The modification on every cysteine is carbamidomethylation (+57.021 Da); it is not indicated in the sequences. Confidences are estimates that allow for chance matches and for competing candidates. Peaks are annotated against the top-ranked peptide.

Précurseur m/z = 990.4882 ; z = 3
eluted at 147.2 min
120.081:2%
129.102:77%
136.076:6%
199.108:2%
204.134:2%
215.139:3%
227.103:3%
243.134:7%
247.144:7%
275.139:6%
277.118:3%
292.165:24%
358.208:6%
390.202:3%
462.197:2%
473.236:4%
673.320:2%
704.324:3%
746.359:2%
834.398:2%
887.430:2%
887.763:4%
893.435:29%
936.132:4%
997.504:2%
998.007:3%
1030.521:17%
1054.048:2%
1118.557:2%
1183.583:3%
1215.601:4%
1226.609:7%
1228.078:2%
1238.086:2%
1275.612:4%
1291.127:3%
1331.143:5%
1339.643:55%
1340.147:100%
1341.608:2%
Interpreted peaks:
- y2 +GK, 204.134
- y16^2, 997.504
- y17^2 +L, 1054.048
- y18^2 +E, 1118.557
- y20^2 +SE, 1226.609
- y21^2 +E, 1291.127
- y22^2 +P, 1339.643
- y22^3, 893.435
- y23^3 +K, 936.132
- b2 +YK, 292.165
- y1-H2O, 129.102
- y22-NH3^2, 1331.143
- b2-NH3, 275.139
- FLE internal, 390.202
- imm. F, 120.081
- imm. Y, 136.076
- y16^2 13C, 998.007
- y22^2 13C, 1340.147
Candidate sequences:
1) YKPESEELTAERITEFCHRFLEGK [90%]
PTMs: only the fixed ones
Molecular formula: C131H201N35O42S
Error: +1.3 ppm
Taxon: Homo sapiens
Neutral mass: 2968.443 Da
Order not shown by the fragments: S5-E6, T9-E22, G23-K24

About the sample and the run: The material is from Homo sapiens. Sample conditions: method: Q Exactive, LC-MS/MS. The proteins underwent trypsin digestion. The spectra were recorded with HCD fragmentation.